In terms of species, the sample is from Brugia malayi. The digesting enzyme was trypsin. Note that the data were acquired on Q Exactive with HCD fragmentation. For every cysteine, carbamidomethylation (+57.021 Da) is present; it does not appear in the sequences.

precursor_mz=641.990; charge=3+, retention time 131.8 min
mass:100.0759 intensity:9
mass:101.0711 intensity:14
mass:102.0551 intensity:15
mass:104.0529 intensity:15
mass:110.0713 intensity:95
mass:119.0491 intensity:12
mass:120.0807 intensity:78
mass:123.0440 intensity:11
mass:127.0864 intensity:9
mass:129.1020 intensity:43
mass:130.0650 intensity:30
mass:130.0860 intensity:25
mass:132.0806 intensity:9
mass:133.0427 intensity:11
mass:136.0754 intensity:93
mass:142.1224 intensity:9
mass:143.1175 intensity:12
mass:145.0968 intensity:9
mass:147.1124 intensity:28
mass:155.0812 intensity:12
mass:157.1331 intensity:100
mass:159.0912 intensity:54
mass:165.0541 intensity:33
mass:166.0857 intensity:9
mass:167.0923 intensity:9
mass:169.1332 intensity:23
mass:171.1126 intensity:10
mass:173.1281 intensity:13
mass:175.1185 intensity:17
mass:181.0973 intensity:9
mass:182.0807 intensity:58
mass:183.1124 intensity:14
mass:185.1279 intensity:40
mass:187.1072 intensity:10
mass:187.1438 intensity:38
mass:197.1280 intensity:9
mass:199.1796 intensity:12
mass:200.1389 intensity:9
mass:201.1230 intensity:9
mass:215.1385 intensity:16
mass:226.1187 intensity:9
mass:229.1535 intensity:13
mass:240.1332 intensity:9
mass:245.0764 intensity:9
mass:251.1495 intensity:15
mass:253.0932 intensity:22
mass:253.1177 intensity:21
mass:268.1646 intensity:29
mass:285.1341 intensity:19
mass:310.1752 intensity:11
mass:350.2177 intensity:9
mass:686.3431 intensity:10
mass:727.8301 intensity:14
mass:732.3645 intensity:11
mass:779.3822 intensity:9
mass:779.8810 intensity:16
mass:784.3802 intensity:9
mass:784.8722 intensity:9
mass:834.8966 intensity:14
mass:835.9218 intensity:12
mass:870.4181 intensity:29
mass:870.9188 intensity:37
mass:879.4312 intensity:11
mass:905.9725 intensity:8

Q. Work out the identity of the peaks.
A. 147.1124 y1 +K, 310.1752 y2 +Y, 732.3645 y6, 879.4312 y7 +F, 727.8301 y12^2, 784.3802 y13^2 +L, 834.8966 y14^2 +T, 870.4181 y15^2 +A, 185.1279 b2 +AI, 129.1020 y1-H2O, 130.0860 y1-NH3, 157.1331 a2, 143.1175 internal VA-CO, 171.1126 internal VA, 187.1438 internal TL-CO, 197.1280 internal TL-H2O, 215.1385 internal TL, 245.0764 internal DE, 253.0932 internal HD, 285.1341 internal FH, 102.0551 Imm-E, 104.0529 Imm-M, 110.0713 Imm-H, 120.0807 Imm-F, 136.0754 Imm-Y, 870.9188 y15^2 13C

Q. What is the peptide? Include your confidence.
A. AIATLMSDEIFHDVAYK [confident]

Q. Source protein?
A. Anion exchange protein (Bma-abts-1, A0A4E9FGV2), residues 390 to 406.